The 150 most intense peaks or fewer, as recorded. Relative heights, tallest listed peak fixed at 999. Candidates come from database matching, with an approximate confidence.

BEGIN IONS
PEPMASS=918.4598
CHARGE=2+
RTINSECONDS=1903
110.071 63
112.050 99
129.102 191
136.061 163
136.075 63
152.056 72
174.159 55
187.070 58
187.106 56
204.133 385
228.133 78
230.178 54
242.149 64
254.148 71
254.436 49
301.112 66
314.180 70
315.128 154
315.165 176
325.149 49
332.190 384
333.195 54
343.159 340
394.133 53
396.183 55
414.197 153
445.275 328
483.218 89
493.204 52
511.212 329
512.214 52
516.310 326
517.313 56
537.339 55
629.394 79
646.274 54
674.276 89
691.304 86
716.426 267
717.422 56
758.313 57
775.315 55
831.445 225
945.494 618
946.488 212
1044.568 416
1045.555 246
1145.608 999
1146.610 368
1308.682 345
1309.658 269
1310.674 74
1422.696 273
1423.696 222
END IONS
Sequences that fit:
- AGVDANYTVNDSLALQGK, very high
PTMs: none
Molecular formula: C78H126N22O29
Calculated monoisotopic mass: 1834.9061 Da
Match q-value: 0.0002
Taxon: Vibrio cholerae
Residues whose order the peaks leave open: A1-V3, G17-K18
Assignments:
129.102  y1-H2O
136.075  immonium Y
187.070  internal-DA
187.106  y2-NH3
204.133  y2
228.133  b3
242.149  internal-LQ
301.112  internal-DAN
314.180  y3-H2O
315.165  y3-NH3
325.149  b4-H2O
332.190  y3
333.195  y3 13C
343.159  b4
396.183  b5-H2O
414.197  b5
445.275  y4
511.212  b6-NH3
512.214  b6-NH3 13C
516.310  y5
517.313  y5 13C
629.394  y6
674.276  b7-NH3
691.304  b7
716.426  y7
775.315  b8-NH3
831.445  y8
945.494  y9
1044.568  y10
1145.608  y11
1146.610  y11 13C
1308.682  y12

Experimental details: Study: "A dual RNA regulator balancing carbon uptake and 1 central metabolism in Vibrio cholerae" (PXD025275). organism=Vibrio cholerae O1 biovar El Tor str. N16961. Sample details: material: cell lysate immunoprecipitate; genotype: wild type with SPA-tagged vcdP over-expression plasmid; treatment: anti-FLAG pull-down; medium: LB; time: mid-log phase. enzyme=trypsin. The measurements used Q Exactive Plus as the mass spectrometer and HCD for fragmentation.